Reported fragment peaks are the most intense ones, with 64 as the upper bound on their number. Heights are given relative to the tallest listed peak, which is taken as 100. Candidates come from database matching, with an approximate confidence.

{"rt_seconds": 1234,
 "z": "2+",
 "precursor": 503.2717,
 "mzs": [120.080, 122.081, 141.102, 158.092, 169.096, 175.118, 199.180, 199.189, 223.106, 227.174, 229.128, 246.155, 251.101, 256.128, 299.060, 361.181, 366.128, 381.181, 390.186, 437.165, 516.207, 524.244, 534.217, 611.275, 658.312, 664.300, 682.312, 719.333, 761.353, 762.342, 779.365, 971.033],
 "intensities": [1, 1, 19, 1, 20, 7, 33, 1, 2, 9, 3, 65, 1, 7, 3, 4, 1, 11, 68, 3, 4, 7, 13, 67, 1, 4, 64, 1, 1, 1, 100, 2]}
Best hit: LLPASYDAR [confident]
PTMs: none | Chemical formula: C45H72N12O14 | Protein match: Aminoacyl-histidine dipeptidase (SS50377_13611, V6LQ45) | Residues: 244-252 | Protein's organism: Spironucleus salmonicida
Assigned peaks:
- internal-PA-CO, 141.102
- y1-NH3, 158.092
- internal-PA, 169.096
- y1, 175.118
- a2, 199.180
- internal-SY-CO, 223.106
- b2, 227.174
- y2-NH3, 229.128
- y2, 246.155
- internal-SY, 251.101
- internal-PAS, 256.128
- y3, 361.181
- internal-SYD, 366.128
- y7-H2O++, 381.181
- y7++, 390.186
- internal-ASYD, 437.165
- y4, 524.244
- internal-PASYD, 534.217
- y5, 611.275
- y6-H2O, 664.300
- y6, 682.312
- y7-H2O, 761.353
- y7-NH3, 762.342
- y7, 779.365

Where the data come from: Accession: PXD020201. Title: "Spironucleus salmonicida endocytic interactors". The biological source of the sample is Spironucleus salmonicida. Sample details: extract: native anti-HA co-immunoprecipitation eluate. Digestion was done with trypsin. Note that the instrument was Orbitrap Fusion Lumos.